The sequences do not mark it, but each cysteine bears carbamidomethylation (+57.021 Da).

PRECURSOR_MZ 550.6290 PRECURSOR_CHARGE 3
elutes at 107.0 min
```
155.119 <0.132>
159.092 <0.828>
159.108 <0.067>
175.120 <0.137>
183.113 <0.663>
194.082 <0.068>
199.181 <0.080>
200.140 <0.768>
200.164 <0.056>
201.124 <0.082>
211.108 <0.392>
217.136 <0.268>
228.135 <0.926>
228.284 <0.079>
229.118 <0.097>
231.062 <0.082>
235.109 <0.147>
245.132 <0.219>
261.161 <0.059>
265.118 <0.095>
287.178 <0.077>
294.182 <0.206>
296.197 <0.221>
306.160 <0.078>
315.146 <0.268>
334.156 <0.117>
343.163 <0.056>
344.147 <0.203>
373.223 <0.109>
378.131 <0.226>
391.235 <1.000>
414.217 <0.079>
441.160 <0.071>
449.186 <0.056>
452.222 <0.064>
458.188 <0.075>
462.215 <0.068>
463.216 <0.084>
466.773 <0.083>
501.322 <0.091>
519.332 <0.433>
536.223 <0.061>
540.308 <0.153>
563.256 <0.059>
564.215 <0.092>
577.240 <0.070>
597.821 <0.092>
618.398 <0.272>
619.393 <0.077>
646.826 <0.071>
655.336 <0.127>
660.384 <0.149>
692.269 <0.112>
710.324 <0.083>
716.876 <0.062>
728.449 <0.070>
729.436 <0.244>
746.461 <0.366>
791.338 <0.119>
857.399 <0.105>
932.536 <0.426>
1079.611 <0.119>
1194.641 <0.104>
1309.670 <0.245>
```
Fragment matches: y2+ +FK (294.182) | y3+ +P (391.235) | y4+ +K (519.332) | y5+ +V (618.398) | y6+ +Q (746.461) | y7+ +W (932.536) | y7++ (466.773) | y8+ +F (1079.611) | y8++ (540.308) | y9+ +D (1194.641) | y9++ (597.821) | y10+ +D (1309.670) | y10++ (655.336) | b2+ +LN (228.135) | y3-H2O+ (373.223) | y4-H2O+ (501.322) | y6-NH3+ (729.436) | y10-NH3++ (646.826) | b2-NH3+ (211.108) | a2+ (200.140) | internal-ID-CO (201.124) | internal-PF-CO (217.136) | internal-ID (229.118) | internal-DD (231.062) | internal-PF (245.132) | internal-FW-CO (306.160) | internal-WQ (315.146) | internal-FW (334.156) | internal-NID (343.163) | internal-IDD (344.147) | internal-DDF (378.131) | internal-WQV (414.217) | internal-DFW (449.186) | internal-NIDD (458.188) | internal-FWQ (462.215) | internal-DDFW (564.215) | internal-DFWQ (577.240) | immonium W (159.092)
What it could be:
  LNIDDFWQVKPFK	0.99
Elemental formula: C80H116N18O20 | Error: +2.3 ppm | Bond coverage: 10 of 12 | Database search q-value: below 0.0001 | Protein match: CHK kinase-like domain-containing protein (101744771, A0A8R2DNN7) | Residues: 396-408 | Stretches of unproven order: L1-N2, F12-K13

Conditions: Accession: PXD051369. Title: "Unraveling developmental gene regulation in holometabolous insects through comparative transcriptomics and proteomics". Source organism: Bombyx mori. Conditions of this sample: material: whole animal; time: pupa, day 3 post-pupation; stage: pupa. Enzyme: trypsin. Data were collected with HCD fragmentation on Orbitrap Exploris 480.